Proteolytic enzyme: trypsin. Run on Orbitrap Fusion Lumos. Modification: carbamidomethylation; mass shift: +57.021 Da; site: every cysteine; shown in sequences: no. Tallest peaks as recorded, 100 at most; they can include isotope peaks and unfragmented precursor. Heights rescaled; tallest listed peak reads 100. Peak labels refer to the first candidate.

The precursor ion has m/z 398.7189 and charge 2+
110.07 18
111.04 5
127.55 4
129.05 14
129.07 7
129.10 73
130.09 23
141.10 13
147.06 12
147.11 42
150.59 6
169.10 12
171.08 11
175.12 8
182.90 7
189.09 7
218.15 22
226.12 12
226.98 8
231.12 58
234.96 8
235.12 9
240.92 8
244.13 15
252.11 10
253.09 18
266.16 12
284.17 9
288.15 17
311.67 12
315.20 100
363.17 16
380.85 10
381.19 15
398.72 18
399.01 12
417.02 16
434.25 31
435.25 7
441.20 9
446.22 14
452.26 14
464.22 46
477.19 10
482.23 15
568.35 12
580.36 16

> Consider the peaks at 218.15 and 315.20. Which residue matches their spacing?
The match is proline (P): gap 97.05, residue mass 97.05.

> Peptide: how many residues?
It has 7 residues.

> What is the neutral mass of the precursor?
Computed: 795.423 Da. Method: (m/z − 1.00728) × 2.

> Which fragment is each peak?
immonium H 110.07, y_1-H2O 129.10, y_1-NH3 130.09, y_1 147.11, a_2 189.09, y_2 218.15, y_3 315.20, int DKH 381.19, precursor²⁺ 398.72, y_4-H2O 434.25, y_4-H2O 13C 435.25, y_4 452.26, b_4-H2O 464.22, b_4 482.23, y_5 580.36

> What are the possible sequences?
  TDKHPAK - 0.99

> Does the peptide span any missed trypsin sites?
Cleavage was missed after K3, for a total of 1.